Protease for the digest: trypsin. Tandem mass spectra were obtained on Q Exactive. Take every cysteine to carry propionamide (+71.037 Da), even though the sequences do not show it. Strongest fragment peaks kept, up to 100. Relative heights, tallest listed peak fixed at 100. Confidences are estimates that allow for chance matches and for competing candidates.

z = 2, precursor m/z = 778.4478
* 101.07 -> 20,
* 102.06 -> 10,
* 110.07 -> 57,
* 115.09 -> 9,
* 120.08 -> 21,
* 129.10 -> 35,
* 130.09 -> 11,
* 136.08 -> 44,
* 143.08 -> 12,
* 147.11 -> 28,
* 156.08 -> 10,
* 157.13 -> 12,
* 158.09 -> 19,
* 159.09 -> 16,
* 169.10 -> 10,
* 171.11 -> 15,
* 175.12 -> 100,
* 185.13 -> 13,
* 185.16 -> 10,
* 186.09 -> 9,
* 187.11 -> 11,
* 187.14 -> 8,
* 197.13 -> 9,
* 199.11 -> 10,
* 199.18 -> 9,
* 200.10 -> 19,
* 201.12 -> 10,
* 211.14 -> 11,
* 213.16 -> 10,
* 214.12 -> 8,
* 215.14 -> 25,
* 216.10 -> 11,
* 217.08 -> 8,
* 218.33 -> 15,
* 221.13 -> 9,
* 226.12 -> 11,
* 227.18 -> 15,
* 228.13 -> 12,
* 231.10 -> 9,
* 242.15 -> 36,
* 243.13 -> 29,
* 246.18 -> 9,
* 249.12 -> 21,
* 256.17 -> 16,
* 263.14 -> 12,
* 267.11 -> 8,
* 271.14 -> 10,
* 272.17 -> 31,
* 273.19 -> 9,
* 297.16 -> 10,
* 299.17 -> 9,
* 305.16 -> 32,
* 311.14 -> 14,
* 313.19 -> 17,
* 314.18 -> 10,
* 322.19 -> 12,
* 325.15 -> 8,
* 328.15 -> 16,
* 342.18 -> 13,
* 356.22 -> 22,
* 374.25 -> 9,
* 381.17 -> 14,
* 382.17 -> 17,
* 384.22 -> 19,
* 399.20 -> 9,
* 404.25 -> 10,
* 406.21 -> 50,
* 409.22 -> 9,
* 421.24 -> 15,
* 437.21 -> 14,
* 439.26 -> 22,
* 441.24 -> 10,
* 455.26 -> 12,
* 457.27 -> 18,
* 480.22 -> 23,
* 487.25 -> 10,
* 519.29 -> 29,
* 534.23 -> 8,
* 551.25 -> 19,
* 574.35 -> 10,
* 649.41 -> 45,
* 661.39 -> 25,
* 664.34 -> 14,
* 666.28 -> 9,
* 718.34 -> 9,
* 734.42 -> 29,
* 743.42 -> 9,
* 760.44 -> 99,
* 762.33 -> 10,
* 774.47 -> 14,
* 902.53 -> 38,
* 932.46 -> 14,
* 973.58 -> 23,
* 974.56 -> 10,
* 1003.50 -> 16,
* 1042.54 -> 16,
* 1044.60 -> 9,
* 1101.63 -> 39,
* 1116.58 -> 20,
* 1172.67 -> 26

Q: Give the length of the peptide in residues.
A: Residues: 18.

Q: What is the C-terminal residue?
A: Lysine, i.e. K.

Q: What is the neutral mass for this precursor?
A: It comes to 1554.881 Da, via (m/z − 1.00728) × 2.

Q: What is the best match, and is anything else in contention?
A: AALQAGAAGAISGSAIVK (99%)

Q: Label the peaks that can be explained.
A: 147.11 y1 | 246.18 y2 | 574.35 y6 | 661.39 y7 | 774.47 y8 | 902.53 y10 | 973.58 y11 | 1044.60 y12 | 1101.63 y13 | 1172.67 y14 | 143.08 b2 | 256.17 b3 | 384.22 b4 | 455.26 b5 | 129.10 y1-H2O | 130.09 y1-NH3 | 115.09 a2 | 101.07 Imm-Q